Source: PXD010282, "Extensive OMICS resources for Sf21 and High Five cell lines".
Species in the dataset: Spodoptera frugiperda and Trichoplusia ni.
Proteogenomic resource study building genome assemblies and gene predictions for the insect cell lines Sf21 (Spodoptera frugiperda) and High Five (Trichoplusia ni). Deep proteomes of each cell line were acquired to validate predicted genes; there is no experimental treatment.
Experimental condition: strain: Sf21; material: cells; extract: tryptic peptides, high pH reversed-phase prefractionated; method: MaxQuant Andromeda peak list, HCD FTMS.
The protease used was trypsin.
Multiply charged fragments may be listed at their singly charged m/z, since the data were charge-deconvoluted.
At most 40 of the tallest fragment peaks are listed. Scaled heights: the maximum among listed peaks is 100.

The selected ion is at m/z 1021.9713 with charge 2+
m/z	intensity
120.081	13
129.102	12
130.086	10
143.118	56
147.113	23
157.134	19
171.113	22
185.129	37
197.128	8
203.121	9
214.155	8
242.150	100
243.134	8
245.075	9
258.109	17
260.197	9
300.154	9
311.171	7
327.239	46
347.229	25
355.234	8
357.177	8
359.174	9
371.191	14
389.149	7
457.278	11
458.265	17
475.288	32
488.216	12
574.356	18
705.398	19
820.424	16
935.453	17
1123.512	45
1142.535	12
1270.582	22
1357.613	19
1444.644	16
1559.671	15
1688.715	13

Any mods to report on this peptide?
No modifications to list.

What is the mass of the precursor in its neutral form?
By the relation M = (m/z − 1.00728) × 2, M is 2041.928 Da.

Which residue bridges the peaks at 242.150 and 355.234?
A gap of 113.084 fits leucine or isoleucine (L/I), residue mass 113.084.

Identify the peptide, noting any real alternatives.
LAGIEDSSFGMDDMVQSLK, confident

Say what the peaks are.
[(120.08, "imm. F"), (129.10, "y1-18"), (130.09, "y1-17"), (143.12, "internal-GI-28"), (147.11, "y1"), (157.13, "a2"), (171.11, "internal-GI"), (185.13, "b2"), (214.16, "a3"), (242.15, "b3"), (243.13, "internal-IE"), (245.08, "internal-ED"), (260.20, "y2"), (300.15, "internal-GIE"), (327.24, "a4"), (347.23, "y3"), (355.23, "b4"), (359.17, "internal-MVQ"), (371.19, "internal-AGIE"), (457.28, "y4-18"), (458.27, "y4-17"), (475.29, "y4"), (574.36, "y5"), (705.40, "y6"), (820.42, "y7"), (935.45, "y8"), (1123.51, "y10"), (1270.58, "y11"), (1357.61, "y12"), (1444.64, "y13"), (1559.67, "y14"), (1688.72, "y15")]

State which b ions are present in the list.
b2, b3 and b4.

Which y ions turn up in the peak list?
y1, y2, y3, y4, y5, y6, y7, y8, y10, y11, y12, y13, y14 and y15.

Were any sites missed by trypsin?
Missed sites: 0.